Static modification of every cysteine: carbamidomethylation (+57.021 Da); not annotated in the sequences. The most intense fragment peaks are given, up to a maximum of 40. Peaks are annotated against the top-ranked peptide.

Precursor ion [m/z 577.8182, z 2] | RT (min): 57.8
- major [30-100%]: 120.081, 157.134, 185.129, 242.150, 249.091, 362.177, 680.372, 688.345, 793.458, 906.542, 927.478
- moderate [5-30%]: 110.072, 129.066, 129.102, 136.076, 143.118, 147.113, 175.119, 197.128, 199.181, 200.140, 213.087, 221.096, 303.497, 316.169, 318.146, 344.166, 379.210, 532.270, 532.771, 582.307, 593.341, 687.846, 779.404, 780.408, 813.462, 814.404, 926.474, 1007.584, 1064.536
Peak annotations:
175.119	y1
379.210	y3
593.341	y5
680.372	y6
793.458	y7
906.542	y8
1007.584	y9
249.091	b2
362.177	b3
344.166	b3-H2O
221.096	a2
120.081	Imm-F
Peptide: M(ox)TILSTLGFR
Match probability: 0.99
Error: +4.6 ppm | Cleavages seen: 7 of 9 | Protein: Homoserine dehydrogenase (KB449_07850, A0ABT6TDU3) | Observed mass: 1153.622 Da | Order not fixed by the main ion series: T6-L7, G8-F9

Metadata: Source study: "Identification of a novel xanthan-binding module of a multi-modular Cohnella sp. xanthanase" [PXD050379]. Origin (species): Cohnella sp. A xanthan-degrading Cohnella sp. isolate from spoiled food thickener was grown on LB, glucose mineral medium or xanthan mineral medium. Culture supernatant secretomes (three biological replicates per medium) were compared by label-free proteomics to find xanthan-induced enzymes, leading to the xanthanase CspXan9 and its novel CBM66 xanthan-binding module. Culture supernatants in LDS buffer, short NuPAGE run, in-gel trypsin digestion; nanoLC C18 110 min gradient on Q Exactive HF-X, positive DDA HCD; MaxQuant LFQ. Recorded for this sample: strain: 56 VKM B-36720; genome: JAZDQE000000000; material: culture supernatant (secretome); extract: in-gel tryptic digest. The digest was prepared with trypsin. Ion dissociation was performed by HCD.